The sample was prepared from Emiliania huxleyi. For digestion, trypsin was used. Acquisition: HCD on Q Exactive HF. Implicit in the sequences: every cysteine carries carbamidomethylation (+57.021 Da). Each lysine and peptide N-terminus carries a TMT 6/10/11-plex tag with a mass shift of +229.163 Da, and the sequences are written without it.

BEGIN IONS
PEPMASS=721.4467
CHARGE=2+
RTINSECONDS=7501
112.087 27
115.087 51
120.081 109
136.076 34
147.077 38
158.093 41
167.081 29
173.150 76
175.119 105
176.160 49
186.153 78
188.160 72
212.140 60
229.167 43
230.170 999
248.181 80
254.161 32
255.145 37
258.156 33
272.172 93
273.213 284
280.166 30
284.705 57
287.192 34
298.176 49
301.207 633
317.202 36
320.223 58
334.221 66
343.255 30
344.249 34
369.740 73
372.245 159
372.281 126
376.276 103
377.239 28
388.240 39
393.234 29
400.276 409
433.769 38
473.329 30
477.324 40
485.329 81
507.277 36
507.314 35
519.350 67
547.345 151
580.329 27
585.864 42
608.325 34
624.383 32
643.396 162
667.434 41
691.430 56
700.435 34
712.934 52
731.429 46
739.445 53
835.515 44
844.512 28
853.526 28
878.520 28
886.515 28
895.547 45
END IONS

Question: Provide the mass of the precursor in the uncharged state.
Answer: The expression (m/z − 1.00728) × 2 evaluates to 1440.879 Da.

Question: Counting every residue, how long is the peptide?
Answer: 11 amino acid residues.

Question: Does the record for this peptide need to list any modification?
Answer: None.

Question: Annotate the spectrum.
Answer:
  175.119 y1 +R
  272.172 y2 +P
  895.547 y8
  301.207 b1 +A
  400.276 b2 +V
  547.345 b3 +F
  731.429 b5 +PS
  844.512 b6 +I
  585.864 b9 2+ +IGR
  158.093 y1-NH3
  254.161 y2-H2O
  255.145 y2-NH3
  878.520 y8-NH3
  273.213 a1
  372.281 a2
  519.350 a3
  712.934 p-NH3 2+
  280.166 int(PSI-H2O)
  298.176 int(PSI)
  624.383 int(PSIIGR)
  112.087 immonium R-NH3
  120.081 immonium F
  230.170 cleaved tag

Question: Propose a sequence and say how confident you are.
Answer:
1. AVFPSIIGRPR	very high

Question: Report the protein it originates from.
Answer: Actin/actin-like protein alternative (ACT-1, R1FBF9), residues 30 to 40 (not unique: other genes encoding it, 12).

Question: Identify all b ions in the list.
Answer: b1, b2, b3, b5, b6 and b9.

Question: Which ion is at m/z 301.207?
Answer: The ion observed at m/z 301.207 is b1. It represents the first residue (A), charge 1+.